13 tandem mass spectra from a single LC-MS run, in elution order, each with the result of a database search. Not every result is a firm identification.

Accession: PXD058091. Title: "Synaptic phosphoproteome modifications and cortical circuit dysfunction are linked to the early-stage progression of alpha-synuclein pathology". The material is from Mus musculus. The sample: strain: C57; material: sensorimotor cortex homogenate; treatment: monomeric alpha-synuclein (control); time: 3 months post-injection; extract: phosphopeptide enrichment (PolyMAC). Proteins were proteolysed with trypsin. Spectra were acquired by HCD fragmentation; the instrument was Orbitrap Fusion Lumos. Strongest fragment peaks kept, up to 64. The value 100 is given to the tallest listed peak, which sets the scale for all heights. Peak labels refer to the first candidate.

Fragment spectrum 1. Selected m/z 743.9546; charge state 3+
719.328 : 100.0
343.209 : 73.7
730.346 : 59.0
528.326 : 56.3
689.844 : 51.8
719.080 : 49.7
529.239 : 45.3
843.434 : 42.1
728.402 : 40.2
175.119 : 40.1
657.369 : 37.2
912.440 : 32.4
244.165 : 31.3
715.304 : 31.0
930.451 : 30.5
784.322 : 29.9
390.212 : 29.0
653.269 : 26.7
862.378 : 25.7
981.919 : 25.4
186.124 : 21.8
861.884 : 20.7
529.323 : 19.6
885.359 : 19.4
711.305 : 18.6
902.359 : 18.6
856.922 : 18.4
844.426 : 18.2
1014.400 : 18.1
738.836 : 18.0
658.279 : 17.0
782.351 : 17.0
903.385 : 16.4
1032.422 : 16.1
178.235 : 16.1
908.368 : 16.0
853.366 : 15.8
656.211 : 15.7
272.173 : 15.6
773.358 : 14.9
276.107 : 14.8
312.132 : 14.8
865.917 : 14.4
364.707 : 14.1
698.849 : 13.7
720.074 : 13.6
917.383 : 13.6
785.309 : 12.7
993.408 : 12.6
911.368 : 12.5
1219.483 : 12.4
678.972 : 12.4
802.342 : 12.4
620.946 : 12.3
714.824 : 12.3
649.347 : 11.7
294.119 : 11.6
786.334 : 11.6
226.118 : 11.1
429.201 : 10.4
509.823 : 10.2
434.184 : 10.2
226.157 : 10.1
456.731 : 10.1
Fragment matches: 175.119 (y1) | 294.119 (b3-H2O) | 312.132 (b3) | 390.212 (y3) | 656.211 (b6-H3PO4) | 689.844 (y12-H3PO4 2+) | 711.305 (precursor-H3PO4 3+) | 730.346 (y6) | 738.836 (y12 2+) | 773.358 (y13-H3PO4 2+) | 911.368 (y7)
What it could be:
* SSHC[+57.0215]DS[+79.9663]PPRSQT[+79.9663]PQDTNR (moderate, 70%)
* S[+79.9663]SHC[+57.0215]DSPPRSQT[+79.9663]PQDTNR (very low, 5%)
* SS[+79.9663]HC[+57.0215]DSPPRSQT[+79.9663]PQDTNR (very low, 5%)
* something unlisted (very low, 20%)
These differ only in where the modification sits.

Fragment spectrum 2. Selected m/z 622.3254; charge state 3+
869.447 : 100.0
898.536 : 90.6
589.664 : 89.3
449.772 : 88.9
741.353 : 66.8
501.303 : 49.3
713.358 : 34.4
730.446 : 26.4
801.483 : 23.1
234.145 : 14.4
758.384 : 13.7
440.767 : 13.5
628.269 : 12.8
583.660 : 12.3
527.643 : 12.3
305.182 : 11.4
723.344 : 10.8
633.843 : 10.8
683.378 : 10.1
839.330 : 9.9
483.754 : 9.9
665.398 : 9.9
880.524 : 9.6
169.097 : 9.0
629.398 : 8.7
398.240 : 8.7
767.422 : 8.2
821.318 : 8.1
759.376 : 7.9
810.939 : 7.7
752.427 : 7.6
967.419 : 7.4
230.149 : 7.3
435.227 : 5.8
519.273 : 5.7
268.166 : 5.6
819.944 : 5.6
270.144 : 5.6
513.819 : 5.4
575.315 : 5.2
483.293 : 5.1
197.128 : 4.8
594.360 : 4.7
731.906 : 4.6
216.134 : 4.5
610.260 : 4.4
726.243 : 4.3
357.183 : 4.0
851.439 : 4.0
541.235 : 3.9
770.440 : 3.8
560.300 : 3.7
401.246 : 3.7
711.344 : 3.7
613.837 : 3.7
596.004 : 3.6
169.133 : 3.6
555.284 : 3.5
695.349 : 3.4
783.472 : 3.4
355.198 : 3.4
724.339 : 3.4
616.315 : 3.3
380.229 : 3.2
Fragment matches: 169.097 (internal-PA) | 169.133 (internal-PV-CO) | 197.128 (internal-PV) | 216.134 (y2-H2O) | 230.149 (internal-TK) | 234.145 (y2) | 268.166 (internal-PVA) | 270.144 (internal-PAT) | 305.182 (y3) | 355.198 (internal-PVAS) | 398.240 (internal-KPAT) | 401.246 (y8 2+) | 435.227 (b8-H3PO4 2+) | 440.767 (y9-H2O 2+) | 449.772 (y9 2+) | 483.293 (y5-H2O) | 483.754 (b9-H3PO4 2+) | 501.303 (y5) | 513.819 (y10 2+) | 519.273 (b10-H3PO4 2+) | 541.235 (b5-H3PO4) | 560.300 (y15 3+) | 589.664 (precursor-H3PO4 3+) | 594.360 (internal-PATKPV) | 616.315 (precursor-H2O 3+) | 628.269 (b6-H3PO4) | 629.398 (y6) | 633.843 (b12-H3PO4 2+) | 726.243 (b6) | 730.446 (y7) | 731.906 (b14-H3PO4 2+) | 741.353 (b7-H3PO4) | 767.422 (b15-H3PO4 2+) | 783.472 (y8-H2O) | 801.483 (y8) | 810.939 (b16-H3PO4 2+) | 821.318 (b7-H2O) | 839.330 (b7) | 869.447 (b8-H3PO4) | 880.524 (y9-H2O) | 898.536 (y9) | 967.419 (b8)
What it could be:
* ADS[+79.9663]RESLKPATKPVASK (high, 90%)
* ADSRES[+79.9663]LKPATKPVASK (very low, 10%)
These differ only in where the modification sits.

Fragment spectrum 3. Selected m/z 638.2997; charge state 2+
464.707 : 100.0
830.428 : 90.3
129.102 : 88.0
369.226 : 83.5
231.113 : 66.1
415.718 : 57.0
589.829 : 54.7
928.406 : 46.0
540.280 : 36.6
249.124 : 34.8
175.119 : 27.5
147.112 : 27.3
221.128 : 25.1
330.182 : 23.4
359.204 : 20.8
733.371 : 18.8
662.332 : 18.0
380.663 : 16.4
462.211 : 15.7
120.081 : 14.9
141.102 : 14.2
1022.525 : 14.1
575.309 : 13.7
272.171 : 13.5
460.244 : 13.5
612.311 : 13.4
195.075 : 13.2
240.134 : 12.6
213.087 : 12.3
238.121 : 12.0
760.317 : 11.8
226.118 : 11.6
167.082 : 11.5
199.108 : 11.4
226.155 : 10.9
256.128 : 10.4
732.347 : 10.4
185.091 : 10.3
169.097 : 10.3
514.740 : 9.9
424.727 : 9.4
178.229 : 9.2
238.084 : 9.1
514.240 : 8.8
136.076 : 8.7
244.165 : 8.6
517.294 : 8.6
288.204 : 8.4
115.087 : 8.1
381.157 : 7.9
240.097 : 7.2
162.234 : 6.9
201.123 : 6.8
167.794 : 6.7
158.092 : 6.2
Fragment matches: 120.081 (immonium F) | 141.102 (internal-PA-CO) | 158.092 (y1-NH3) | 169.097 (internal-PA) | 175.119 (y1) | 201.123 (internal-TV) | 221.128 (a2) | 231.113 (b2-H2O) | 238.121 (internal-PAS-H2O) | 249.124 (b2) | 256.128 (internal-PAS) | 272.171 (y2) | 330.182 (b3-H2O) | 369.226 (y3) | 380.663 (y6 2+) | 415.718 (y8-H3PO4 2+) | 464.707 (y8 2+) | 514.240 (y9 2+) | 514.740 (y9 2+ iso1) | 575.309 (y5-H3PO4) | 662.332 (y6-H3PO4) | 733.371 (y7-H3PO4) | 760.317 (y6) | 830.428 (y8-H3PO4) | 928.406 (y8)
What it could be:
* FTVPASHS[+79.9663]PPR (high, 95%)

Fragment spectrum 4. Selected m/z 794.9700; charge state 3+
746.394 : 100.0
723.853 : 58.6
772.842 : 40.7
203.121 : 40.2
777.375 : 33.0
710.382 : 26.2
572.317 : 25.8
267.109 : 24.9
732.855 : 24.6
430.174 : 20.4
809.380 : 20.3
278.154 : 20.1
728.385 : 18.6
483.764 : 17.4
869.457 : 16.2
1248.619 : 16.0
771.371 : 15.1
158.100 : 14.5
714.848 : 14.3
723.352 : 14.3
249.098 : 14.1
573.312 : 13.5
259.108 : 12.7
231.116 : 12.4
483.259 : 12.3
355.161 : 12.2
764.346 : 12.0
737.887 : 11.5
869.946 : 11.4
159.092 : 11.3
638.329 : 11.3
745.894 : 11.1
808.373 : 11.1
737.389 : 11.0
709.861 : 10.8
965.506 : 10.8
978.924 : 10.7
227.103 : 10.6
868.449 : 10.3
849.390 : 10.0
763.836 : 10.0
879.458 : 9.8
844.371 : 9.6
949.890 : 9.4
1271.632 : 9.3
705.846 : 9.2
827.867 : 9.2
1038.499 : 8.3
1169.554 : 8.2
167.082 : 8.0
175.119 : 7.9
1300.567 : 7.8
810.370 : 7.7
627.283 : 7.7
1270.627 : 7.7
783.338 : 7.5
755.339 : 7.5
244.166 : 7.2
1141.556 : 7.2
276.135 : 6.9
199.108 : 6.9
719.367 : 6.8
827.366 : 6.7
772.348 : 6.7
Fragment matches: 203.121 (a2) | 231.116 (b2) | 764.346 (y14-H3PO4 2+) | 849.390 (y8) | 949.890 (y17 2+)
What it could be:
* MVSS[+79.9663]EGSTES[+79.9663]EHLEGMEAGQK (very low, 15%)
* MVSS[+79.9663]EGST[+79.9663]ESEHLEGMEAGQK (very low, 10%)
* MVS[+79.9663]SEGSTES[+79.9663]EHLEGMEAGQK (very low, 10%)
* MVS[+79.9663]SEGST[+79.9663]ESEHLEGMEAGQK (very low, 5%)
* something unlisted (low, 60%)
These differ only in where the modification sits.

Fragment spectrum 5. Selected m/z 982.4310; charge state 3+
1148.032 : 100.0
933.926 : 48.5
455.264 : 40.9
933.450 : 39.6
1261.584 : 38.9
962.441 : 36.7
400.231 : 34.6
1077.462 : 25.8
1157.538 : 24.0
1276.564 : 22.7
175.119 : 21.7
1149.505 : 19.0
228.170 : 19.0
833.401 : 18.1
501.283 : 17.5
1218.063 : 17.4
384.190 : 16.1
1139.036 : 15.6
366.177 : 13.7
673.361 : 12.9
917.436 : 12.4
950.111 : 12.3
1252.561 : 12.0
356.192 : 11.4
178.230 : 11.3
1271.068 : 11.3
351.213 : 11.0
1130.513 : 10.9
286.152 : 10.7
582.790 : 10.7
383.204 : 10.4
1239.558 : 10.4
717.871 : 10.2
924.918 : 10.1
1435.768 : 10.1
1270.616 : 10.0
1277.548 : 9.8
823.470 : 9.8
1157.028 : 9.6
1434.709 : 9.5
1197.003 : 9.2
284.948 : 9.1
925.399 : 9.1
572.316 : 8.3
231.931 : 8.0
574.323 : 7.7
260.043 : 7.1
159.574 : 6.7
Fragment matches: 175.119 (y1) | 228.170 (b2) | 286.152 (y2-NH3) | 351.213 (internal-PPR) | 383.204 (y3-NH3) | 400.231 (y3) | 455.264 (b5-H3PO4) | 501.283 (y4) | 572.316 (y5) | 673.361 (y6) | 833.401 (y7) | 962.441 (y8) | 1077.462 (y9) | 1148.032 (y21-H3PO4 2+) | 1197.003 (y21 2+) | 1276.564 (y11)
What it could be:
* VKSGT[+79.9663]PPRPGS[+79.9663]VTNMQADEC[+57.0215]TATPQR (very low, 25%)
* VKSGT[+79.9663]PPRPGSVT[+79.9663]NMQADEC[+57.0215]TATPQR (very low, 25%)
* VKS[+79.9663]GTPPRPGS[+79.9663]VTNMQADEC[+57.0215]TATPQR (very low, 20%)
* VKS[+79.9663]GTPPRPGSVT[+79.9663]NMQADEC[+57.0215]TATPQR (very low, 15%)
These differ only in where the modification sits.

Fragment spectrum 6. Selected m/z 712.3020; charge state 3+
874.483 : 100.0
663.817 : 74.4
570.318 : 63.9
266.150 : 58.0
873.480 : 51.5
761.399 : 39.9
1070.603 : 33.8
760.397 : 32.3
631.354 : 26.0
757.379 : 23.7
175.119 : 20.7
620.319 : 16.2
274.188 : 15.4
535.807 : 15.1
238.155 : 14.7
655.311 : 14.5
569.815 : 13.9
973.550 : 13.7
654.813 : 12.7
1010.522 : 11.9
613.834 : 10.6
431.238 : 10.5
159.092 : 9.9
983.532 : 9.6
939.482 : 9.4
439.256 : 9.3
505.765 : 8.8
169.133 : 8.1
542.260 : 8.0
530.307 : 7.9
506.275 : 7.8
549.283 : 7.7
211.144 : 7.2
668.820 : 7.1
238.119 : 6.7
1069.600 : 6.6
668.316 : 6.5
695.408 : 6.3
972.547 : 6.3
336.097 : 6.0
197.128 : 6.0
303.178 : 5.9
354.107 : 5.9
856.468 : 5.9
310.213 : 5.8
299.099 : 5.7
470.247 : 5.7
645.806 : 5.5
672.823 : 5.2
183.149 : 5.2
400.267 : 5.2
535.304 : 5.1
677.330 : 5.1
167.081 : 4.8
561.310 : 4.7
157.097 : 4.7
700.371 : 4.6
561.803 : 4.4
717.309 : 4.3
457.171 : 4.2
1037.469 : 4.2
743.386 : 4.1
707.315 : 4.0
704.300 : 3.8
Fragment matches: no assignments
What it could be: none found

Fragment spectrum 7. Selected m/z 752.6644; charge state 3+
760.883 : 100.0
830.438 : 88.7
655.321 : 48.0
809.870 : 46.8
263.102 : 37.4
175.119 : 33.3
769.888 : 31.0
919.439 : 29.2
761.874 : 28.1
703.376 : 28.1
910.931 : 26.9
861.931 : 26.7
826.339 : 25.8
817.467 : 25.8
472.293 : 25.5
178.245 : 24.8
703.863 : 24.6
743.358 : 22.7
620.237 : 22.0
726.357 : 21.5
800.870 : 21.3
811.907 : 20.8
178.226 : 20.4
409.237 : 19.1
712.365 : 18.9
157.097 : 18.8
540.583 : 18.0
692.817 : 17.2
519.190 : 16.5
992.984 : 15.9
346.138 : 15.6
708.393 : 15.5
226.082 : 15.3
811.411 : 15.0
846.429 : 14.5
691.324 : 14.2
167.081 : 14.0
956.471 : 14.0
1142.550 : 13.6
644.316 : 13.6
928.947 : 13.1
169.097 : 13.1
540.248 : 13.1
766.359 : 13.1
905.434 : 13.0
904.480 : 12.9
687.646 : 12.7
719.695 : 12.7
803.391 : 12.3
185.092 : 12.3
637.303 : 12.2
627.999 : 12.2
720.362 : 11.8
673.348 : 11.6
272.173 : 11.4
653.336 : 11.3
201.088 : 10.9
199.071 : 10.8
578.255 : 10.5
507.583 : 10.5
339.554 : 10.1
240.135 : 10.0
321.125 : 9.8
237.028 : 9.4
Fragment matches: 175.119 (y1) | 321.125 (b2) | 472.293 (y4) | 519.190 (b4-H2O) | 578.255 (b10-NH3 2+) | 620.237 (b5-H2O) | 692.817 (y13 2+) | 712.365 (y14-H3PO4 2+) | 760.883 (y15-H3PO4 2+) | 800.870 (y15-H2O 2+) | 809.870 (y15 2+) | 811.411 (y16-H3PO4 2+) | 811.907 (y16-H3PO4 2+ iso1) | 830.438 (y8) | 861.931 (y17-H3PO4 2+) | 910.931 (y17 2+) | 919.439 (y18-H3PO4 2+) | 992.984 (y19-H3PO4 2+)
What it could be:
* [+42.0106]-MFDTTPHSGRSS[+79.9663]PSSSPSLR (moderate, 75%)
* [+42.0106]-MFDTTPHSGRS[+79.9663]SPSSSPSLR (very low, 15%)
* [+42.0106]-MFDTTPHS[+79.9663]GRSSPSSSPSLR (very low, 10%)
These differ only in where the modification sits.

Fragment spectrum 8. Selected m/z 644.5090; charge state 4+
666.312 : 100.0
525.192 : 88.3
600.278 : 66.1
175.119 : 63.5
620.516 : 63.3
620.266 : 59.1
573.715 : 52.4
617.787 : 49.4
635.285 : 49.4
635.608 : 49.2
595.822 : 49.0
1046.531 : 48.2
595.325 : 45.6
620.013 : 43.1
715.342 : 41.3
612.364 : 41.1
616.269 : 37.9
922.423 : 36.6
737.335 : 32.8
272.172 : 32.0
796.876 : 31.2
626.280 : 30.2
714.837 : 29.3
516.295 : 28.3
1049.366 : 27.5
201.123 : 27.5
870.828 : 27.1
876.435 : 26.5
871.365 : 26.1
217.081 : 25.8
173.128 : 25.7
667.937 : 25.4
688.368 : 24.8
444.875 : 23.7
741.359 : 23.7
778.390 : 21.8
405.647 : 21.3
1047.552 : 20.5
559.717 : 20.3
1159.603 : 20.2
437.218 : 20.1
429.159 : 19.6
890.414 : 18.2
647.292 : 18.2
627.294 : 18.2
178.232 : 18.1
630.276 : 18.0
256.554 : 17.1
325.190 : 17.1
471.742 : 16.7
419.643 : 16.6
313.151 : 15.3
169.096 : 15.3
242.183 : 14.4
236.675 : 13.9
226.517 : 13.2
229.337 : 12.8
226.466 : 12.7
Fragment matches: 175.119 (y1) | 217.081 (b2) | 313.151 (internal-PSQ) | 437.218 (y3) | 600.278 (y4) | 617.787 (y10 2+) | 620.013 (precursor-H3PO4 4+) | 620.266 (precursor-H3PO4 4+ iso1) | 620.516 (precursor-H3PO4 4+ iso2) | 666.312 (y11 2+) | 714.837 (y12 2+) | 715.342 (y12 2+ iso1) | 737.335 (y5) | 922.423 (y7) | 1049.366 (b10-H3PO4)
What it could be:
* SEDT[+79.9663]VPEAAS[+79.9663]PPPSQGQHYFDR (moderate, 75%)
* S[+79.9663]EDTVPEAAS[+79.9663]PPPSQGQHYFDR (very low, 10%)
* something unlisted (very low, 15%)
These differ only in where the modification sits.

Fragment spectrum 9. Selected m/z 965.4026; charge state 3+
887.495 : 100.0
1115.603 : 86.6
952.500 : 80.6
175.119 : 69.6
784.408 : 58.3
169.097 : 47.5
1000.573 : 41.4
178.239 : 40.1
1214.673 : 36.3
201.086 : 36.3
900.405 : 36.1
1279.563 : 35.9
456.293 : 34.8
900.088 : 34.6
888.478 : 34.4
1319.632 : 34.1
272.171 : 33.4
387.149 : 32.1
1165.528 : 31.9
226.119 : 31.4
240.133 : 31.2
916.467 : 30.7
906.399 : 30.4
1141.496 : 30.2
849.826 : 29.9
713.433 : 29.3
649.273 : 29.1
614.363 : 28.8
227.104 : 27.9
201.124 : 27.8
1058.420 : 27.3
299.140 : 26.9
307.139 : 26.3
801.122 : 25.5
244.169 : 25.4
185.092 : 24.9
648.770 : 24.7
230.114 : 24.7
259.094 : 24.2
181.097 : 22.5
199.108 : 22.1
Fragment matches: 175.119 (y1) | 456.293 (y4) | 614.363 (y6) | 713.433 (y7) | 887.495 (y9) | 1000.573 (y10) | 1115.603 (y11) | 1214.673 (y12)
What it could be:
* T[+79.9663]EAMTRDSS[+79.9663]DEHC[+57.0215]VDISSVGTPLAR (very low, 30%)
* T[+79.9663]EAMTRDS[+79.9663]SDEHC[+57.0215]VDISSVGTPLAR (very low, 30%)
* T[+79.9663]EAMT[+79.9663]RDSSDEHC[+57.0215]VDISSVGTPLAR (very low, 20%)
* something unlisted (very low, 20%)
These differ only in where the modification sits.

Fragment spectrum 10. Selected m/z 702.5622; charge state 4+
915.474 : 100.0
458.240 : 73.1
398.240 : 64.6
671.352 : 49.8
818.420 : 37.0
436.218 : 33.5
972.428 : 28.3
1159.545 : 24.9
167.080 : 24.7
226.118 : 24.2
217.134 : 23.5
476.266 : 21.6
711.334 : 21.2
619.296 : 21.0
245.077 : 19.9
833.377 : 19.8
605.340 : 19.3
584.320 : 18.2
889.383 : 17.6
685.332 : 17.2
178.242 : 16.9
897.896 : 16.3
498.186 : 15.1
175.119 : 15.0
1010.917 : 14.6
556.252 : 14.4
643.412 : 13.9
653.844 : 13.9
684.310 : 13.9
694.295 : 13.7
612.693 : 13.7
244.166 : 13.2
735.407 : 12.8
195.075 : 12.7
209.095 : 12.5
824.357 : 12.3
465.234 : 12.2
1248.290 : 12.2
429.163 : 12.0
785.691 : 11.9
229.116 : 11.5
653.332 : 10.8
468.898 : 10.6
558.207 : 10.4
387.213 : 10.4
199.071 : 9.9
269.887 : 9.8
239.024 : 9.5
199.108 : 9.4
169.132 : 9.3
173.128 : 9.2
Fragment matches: 226.118 (b2-NH3) | 244.166 (y2) | 245.077 (internal-ED) | 398.240 (y4) | 429.163 (internal-PSED) | 458.240 (y8 2+) | 558.207 (internal-PSEDE) | 584.320 (y5) | 619.296 (b12-H3PO4 2+) | 671.352 (y6) | 711.334 (b14-H3PO4 2+) | 818.420 (y7) | 833.377 (b16-H3PO4 2+) | 897.896 (b17-H3PO4 2+) | 915.474 (y8) | 1159.545 (y10)
What it could be:
* NKDGKDQGEPVS[+79.9663]PSEDEPFSWPGPK (high, 90%)

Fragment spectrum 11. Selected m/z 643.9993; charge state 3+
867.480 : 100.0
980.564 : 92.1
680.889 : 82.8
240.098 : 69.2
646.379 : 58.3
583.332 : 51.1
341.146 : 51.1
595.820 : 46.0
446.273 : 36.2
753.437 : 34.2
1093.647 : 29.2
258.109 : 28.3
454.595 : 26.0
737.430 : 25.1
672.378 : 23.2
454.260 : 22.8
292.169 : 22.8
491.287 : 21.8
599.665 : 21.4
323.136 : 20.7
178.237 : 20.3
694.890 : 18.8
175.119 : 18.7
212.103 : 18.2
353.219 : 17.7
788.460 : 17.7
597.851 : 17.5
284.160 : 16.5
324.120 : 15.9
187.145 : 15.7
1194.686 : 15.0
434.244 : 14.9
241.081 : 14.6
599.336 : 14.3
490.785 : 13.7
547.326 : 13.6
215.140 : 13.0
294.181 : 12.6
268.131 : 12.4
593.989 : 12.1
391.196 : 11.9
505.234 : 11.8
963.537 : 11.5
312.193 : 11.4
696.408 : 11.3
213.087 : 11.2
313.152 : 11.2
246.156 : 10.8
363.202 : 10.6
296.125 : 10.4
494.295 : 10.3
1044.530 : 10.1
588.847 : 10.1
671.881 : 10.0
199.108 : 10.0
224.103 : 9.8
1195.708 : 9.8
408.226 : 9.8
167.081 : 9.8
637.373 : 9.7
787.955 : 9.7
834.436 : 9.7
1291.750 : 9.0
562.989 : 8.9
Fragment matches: 175.119 (y1) | 187.145 (internal-TL-CO) | 199.108 (internal-PT) | 215.140 (internal-TL) | 240.098 (b2-H2O) | 241.081 (b2-NH3) | 246.156 (y2) | 258.109 (b2) | 292.169 (y5 2+) | 294.181 (internal-PTI-H2O) | 312.193 (internal-PTI) | 341.146 (b3-H2O) | 434.244 (y8 2+) | 446.273 (y4) | 490.785 (y9 2+) | 547.326 (y10 2+) | 583.332 (y5) | 588.847 (y11-H2O 2+) | 597.851 (y11 2+) | 637.373 (y12-H2O 2+) | 646.379 (y12 2+) | 680.889 (y13-H3PO4 2+) | 696.408 (y6) | 737.430 (y14-H3PO4 2+) | 753.437 (y7) | 787.955 (y15-H3PO4 2+) | 788.460 (y15-H3PO4 2+ iso1) | 867.480 (y8) | 963.537 (y9-NH3) | 980.564 (y9) | 1093.647 (y10) | 1194.686 (y11) | 1291.750 (y12)
What it could be:
* EQTLS[+79.9663]PTIINGLHSIAR (very high, 99%)

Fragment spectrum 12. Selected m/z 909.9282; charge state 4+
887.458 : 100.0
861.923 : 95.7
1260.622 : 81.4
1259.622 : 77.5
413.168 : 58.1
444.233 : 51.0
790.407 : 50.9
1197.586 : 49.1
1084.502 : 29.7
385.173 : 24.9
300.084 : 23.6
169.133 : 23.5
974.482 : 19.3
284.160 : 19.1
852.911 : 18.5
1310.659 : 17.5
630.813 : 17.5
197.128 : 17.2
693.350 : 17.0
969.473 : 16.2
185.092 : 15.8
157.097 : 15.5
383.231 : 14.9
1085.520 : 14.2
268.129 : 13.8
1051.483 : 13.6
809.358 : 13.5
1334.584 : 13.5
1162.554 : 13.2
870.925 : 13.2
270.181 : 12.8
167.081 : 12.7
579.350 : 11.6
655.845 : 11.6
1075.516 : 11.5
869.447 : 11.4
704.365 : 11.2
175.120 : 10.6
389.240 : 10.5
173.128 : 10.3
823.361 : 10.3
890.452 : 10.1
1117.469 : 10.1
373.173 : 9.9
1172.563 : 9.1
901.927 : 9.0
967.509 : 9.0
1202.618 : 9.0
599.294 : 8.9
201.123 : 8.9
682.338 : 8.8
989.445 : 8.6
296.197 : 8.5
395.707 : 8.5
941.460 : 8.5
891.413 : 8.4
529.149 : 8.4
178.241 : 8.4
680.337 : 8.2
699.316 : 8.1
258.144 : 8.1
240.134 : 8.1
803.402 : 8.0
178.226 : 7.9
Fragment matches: 157.097 (b2) | 175.120 (y1) | 240.134 (internal-SGL-H2O) | 258.144 (internal-SGL) | 270.181 (b3) | 284.160 (internal-SPV) | 296.197 (internal-PVV) | 373.173 (internal-PSTS) | 383.231 (internal-SPVV) | 395.707 (y8 2+) | 444.233 (y9 2+) | 682.338 (b7-H3PO4) | 693.350 (y7) | 790.407 (y8) | 869.447 (y9-H2O) | 887.458 (y9) | 974.482 (y10) | 1259.622 (y13) | 1260.622 (y13 iso1)
What it could be:
* VGLVEDS[+79.9663]PSTAGDGDDSPVVSLTVPSTSPPSSSGLSR (low, 50%)
* VGLVEDSPSTAGDGDDS[+79.9663]PVVSLTVPSTSPPSSSGLSR (very low, 20%)
* VGLVEDSPS[+79.9663]TAGDGDDSPVVSLTVPSTSPPSSSGLSR (very low, 5%)
* VGLVEDSPSTAGDGDDSPVVS[+79.9663]LTVPSTSPPSSSGLSR (very low, 5%)
* something unlisted (very low, 20%)
These differ only in where the modification sits.

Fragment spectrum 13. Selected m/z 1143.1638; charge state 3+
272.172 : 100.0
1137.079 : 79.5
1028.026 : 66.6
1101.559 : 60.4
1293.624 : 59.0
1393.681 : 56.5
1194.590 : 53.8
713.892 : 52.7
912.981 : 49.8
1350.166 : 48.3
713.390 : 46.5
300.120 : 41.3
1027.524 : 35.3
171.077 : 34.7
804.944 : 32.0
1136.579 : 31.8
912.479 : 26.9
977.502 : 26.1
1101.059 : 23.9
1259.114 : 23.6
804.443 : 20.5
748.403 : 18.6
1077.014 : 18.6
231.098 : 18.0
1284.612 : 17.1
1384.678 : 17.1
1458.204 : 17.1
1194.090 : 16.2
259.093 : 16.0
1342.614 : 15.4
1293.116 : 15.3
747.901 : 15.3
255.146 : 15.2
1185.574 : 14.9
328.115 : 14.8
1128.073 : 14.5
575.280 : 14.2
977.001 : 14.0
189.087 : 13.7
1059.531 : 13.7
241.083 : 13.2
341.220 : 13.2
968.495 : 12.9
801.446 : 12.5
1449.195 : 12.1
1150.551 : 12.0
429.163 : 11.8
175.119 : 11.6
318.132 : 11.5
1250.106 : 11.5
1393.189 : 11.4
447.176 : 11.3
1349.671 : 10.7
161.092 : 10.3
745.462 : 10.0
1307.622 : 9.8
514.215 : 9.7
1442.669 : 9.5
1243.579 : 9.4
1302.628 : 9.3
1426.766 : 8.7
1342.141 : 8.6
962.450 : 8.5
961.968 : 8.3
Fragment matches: 161.092 (a2) | 171.077 (b2-H2O) | 175.119 (y1) | 189.087 (b2) | 255.146 (y2-NH3) | 272.172 (y2) | 300.120 (b3-H2O) | 318.132 (b3) | 429.163 (b4-H2O) | 447.176 (b4) | 575.280 (y5) | 713.390 (y12 2+) | 713.892 (y12 2+ iso1) | 747.901 (y13-H3PO4 2+) | 748.403 (y13-H3PO4 2+ iso1) | 801.446 (y7) | 804.443 (y14-H3PO4 2+) | 804.944 (y14-H3PO4 2+ iso1) | 912.479 (y8-H2O) | 977.001 (y17-H3PO4 2+) | 977.502 (y17-H3PO4 2+ iso1) | 1027.524 (y18-H3PO4 2+) | 1028.026 (y18-H3PO4 2+ iso1) | 1059.531 (y9) | 1101.059 (y19-H3PO4 2+) | 1101.559 (y19-H3PO4 2+ iso1) | 1136.579 (y20-H3PO4 2+) | 1137.079 (y20-H3PO4 2+ iso1) | 1185.574 (y20 2+) | 1194.090 (y21-H3PO4 2+) | 1307.622 (y22 2+) | 1342.614 (y23-NH3 2+)
What it could be:
* STEES[+79.9663]LSEDAFTESELS[+79.9663]PIREELLSSEPR (low, 60%)
* STEESLS[+79.9663]EDAFTESELS[+79.9663]PIREELLSSEPR (low, 40%)
These differ only in where the modification sits.